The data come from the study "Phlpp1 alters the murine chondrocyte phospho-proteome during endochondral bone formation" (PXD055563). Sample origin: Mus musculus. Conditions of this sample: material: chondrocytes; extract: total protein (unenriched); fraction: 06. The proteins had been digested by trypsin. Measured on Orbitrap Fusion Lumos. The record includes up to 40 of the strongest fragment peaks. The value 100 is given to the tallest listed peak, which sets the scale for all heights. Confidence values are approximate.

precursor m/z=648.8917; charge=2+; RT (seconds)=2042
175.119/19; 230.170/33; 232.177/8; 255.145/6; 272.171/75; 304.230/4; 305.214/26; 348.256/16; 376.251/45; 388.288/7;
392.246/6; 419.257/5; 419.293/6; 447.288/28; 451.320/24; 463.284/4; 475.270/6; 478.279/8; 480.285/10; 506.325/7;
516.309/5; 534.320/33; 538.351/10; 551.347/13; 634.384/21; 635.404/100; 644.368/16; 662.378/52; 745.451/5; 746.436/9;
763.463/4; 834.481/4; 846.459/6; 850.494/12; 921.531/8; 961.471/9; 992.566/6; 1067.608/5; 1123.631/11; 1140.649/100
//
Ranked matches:
- (+304.21)-AASQPSK(+304.21) [99%]
PTMs: a TMTpro tag on the N-terminus and a TMTpro tag on K7
Formula: C44[13C]14H99N11[15N]4O17
Calculated monoisotopic mass: 1295.7694 Da
Precursor mass error: -0.5 ppm
Backbone bonds with an ion: 6 of 6
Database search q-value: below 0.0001
Protein's organism: Mus musculus
Fragment matches: [(305.214, "whole tag"), (348.256, "a1"), (376.251, "b1"), (419.293, "a2"), (447.288, "b2"), (451.320, "y1"), (506.325, "a3"), (516.309, "b3-H2O"), (534.320, "b3"), (538.351, "y2"), (634.384, "a4"), (635.404, "y3"), (644.368, "b4-H2O"), (662.378, "b4"), (745.451, "y4-H2O"), (746.436, "y4-NH3"), (763.463, "y4"), (846.459, "b6"), (850.494, "y5"), (921.531, "y6")]